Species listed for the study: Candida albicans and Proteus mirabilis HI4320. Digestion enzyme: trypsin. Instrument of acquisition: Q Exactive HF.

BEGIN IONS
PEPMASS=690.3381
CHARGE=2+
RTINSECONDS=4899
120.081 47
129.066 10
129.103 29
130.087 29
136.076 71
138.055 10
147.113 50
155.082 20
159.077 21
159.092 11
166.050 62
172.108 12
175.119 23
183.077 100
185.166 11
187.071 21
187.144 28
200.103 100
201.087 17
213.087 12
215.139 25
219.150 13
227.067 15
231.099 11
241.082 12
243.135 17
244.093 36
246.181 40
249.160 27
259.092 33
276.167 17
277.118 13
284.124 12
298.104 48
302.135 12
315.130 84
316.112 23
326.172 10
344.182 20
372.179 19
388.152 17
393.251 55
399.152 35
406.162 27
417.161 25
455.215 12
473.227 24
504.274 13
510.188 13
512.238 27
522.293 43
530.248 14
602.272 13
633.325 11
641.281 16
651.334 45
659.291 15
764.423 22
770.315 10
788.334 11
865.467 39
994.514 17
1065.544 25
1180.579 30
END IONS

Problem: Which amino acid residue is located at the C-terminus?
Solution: K, that is, lysine.

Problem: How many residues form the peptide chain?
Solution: 12 amino acid residues.

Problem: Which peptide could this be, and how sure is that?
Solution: AQDAETIEEFVK (0.99)

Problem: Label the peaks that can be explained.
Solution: 120.081 immonium F, 129.103 y1-H2O, 130.087 y1-NH3, 147.113 y1, 159.077 internal DA-CO, 172.108 a2, 183.077 b2-NH3, 187.071 internal DA, 187.144 internal TI-CO, 200.103 b2, 201.087 internal AE, 213.087 internal ET-H2O, 215.139 internal TI, 231.099 internal ET, 241.082 internal EE-H2O, 243.135 internal IE, 244.093 internal QD, 246.181 y2, 259.092 internal EE, 277.118 internal EF, 284.124 internal AET-H2O, 298.104 b3-NH3, 302.135 internal AET, 315.130 b3, 316.112 internal DAE, 326.172 internal ETI-H2O, 344.182 internal ETI, 372.179 internal IEE, 388.152 internal EEF-H2O, 393.251 y3, 406.162 internal EEF, 417.161 internal DAET, 473.227 internal ETIE, 522.293 y4, 633.325 y5-H2O, 651.334 y5, 764.423 y6, 865.467 y7, 994.514 y8, 1065.544 y9, 1180.579 y10

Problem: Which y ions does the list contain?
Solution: y1, y2, y3, y4, y5, y6, y7, y8, y9 and y10.